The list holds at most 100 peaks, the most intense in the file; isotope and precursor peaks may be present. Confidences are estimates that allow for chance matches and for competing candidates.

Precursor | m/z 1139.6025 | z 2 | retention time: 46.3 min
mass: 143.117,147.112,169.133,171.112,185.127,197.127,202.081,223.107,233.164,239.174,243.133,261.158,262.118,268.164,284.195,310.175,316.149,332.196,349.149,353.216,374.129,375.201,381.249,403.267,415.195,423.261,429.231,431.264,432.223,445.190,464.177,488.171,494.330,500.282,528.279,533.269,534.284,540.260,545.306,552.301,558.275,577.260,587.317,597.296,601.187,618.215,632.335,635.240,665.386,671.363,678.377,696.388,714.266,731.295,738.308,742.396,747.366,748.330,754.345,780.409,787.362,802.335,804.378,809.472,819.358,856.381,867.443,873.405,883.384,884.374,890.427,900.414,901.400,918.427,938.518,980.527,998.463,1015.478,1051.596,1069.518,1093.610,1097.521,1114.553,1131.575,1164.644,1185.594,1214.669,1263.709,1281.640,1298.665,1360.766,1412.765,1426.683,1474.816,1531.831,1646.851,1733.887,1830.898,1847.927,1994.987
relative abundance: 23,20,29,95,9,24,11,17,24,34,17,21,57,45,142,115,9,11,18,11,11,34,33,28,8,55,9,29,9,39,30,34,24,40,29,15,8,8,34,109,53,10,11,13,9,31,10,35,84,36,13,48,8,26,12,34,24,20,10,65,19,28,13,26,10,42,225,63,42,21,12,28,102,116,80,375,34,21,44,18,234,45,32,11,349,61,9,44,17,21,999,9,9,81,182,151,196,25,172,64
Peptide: VALFNSDGNPVAILSDIEIYK
Probability: 99%
Not ruled out: none
Modifications: none
Error: +0.5 ppm
Intensity explained: 84%
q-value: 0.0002
Taxon: Arabidopsis thaliana
Annotation: 147.112 is y1 | 310.175 is y2 | 423.261 is y3 | 552.301 is y4 | 665.386 is y5 | 780.409 is y6 | 867.443 is y7 | 980.527 is y8 | 1093.610 is y9 | 1164.644 is y10 | 1263.709 is y11 | 1360.766 is y12 | 1474.816 is y13 | 1531.831 is y14 | 1646.851 is y15 | 1733.887 is y16 | 1847.927 is y17 | 1994.987 is y18 | 171.112 is b2 | 284.195 is b3 | 431.264 is b4 | 545.306 is b5 | 632.335 is b6 | 747.366 is b7 | 804.378 is b8 | 918.427 is b9 | 1015.478 is b10 | 1114.553 is b11 | 1185.594 is b12 | 1298.665 is b13 | 534.284 is y4-H2O | 1830.898 is y17-NH3 | 528.279 is b5-NH3 | 787.362 is b8-NH3 | 900.414 is b9-H2O | 901.400 is b9-NH3 | 998.463 is b10-NH3 | 1097.521 is b11-NH3 | 1281.640 is b13-NH3 | 143.117 is a2 | 403.267 is a4 | 890.427 is a9 | 169.133 is PV-CO internal | 185.127 is AL internal | 197.127 is PV internal | 202.081 is NS internal | 233.164 is LF-CO internal | 243.133 is IE internal | 261.158 is LF internal | 262.118 is FN internal | 268.164 is PVA internal | 316.149 is LSD internal | 332.196 is ALF internal | 349.149 is FNS internal | 374.129 is NSDG internal | 375.201 is LFN internal | 381.249 is PVAI internal | 429.231 is ILSD internal | 445.190 is SDIE internal | 464.177 is FNSD internal | 494.330 is PVAIL internal

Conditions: The sample was obtained from Arabidopsis thaliana. GSrhino tag affinity purification on IgG magnetic beads from total protein extracts (some with DSP cross-linking or digitonin, or TAP), on-bead or in-solution Trypsin/Lys-C digestion, label-free LC-MS/MS on LTQ Orbitrap Velos or Q Exactive. enzyme=trypsin.